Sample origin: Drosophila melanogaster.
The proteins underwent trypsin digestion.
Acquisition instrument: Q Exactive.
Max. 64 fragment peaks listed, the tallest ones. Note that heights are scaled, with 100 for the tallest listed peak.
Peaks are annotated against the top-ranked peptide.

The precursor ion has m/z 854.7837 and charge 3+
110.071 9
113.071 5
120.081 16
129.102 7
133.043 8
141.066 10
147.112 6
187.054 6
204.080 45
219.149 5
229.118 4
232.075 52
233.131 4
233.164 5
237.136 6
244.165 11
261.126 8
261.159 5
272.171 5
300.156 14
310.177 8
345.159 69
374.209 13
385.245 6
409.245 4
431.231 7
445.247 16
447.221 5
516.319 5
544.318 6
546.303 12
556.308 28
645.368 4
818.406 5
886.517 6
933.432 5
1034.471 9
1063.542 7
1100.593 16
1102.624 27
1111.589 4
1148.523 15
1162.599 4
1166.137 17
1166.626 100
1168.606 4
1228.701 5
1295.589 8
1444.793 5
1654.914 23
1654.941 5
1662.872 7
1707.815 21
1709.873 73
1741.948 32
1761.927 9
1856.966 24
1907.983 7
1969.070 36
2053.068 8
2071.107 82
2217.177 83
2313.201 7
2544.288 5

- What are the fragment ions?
  147.11 y1 +K | 310.18 y2 +Y | 409.25 y3 +V | 546.30 y4 +H | 645.37 y5 +V | 886.52 y7 +LQ | 1228.70 y10 +KDV | 1444.79 y12 +TD | 1654.91 y14 +PI | 1741.95 y15 +S | 1856.97 y16 +D | 2071.11 y18 +TL | 1166.14 y20^2 +LF | 232.08 b2 +C[Carbamidomethyl]A | 345.16 b3 +L | 129.10 y1-H2O | 2053.07 y18-H2O | 133.04 a1 | 204.08 a2 | 229.12 int LD | 233.16 int LF-CO | 237.14 int VH | 261.16 int LF | 110.07 immonium H | 120.08 immonium F

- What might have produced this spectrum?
  C[Carbamidomethyl]ALFTLDSPITDKDVLQVHVYK, probability 99%

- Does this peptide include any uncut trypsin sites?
  1, namely after K13.

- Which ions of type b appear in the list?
  b2 and b3.